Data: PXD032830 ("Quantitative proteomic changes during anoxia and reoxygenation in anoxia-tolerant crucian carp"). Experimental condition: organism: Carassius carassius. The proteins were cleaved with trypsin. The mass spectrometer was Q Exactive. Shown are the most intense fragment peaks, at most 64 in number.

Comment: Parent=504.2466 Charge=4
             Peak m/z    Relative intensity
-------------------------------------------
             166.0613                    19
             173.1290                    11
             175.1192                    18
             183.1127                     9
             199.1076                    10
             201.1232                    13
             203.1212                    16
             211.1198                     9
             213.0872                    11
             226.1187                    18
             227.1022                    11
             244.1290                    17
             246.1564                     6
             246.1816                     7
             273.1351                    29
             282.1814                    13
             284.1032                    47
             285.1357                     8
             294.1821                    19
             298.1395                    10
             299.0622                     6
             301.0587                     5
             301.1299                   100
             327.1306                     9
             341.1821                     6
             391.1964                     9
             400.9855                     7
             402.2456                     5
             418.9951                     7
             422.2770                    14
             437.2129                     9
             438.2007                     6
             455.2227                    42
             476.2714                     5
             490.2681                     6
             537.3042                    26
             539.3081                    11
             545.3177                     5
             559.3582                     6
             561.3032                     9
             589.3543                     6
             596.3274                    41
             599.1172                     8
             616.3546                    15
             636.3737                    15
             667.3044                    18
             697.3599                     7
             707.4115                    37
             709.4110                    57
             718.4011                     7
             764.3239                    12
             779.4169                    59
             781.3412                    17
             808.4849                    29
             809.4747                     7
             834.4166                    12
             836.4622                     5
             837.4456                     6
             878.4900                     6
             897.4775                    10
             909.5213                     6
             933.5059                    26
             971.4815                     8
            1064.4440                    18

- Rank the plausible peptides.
  YHPDKNPDNPEAVDKFK
Assignment confidence: very high, 99%
Other candidates: n/a

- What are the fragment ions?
  301.13: b2, 455.22: internal PDKN, 707.41: y6, 273.14: a2, 537.30: y4, 933.51: y8, 294.18: y2, 667.30: internal PDKNPD, 1064.44: b9-NH3, 636.37: y5, 422.28: y3, 298.14: internal PEA, 391.20: internal DKF, 327.13: internal NPD, 490.27: internal VDKF, 341.18: internal PDK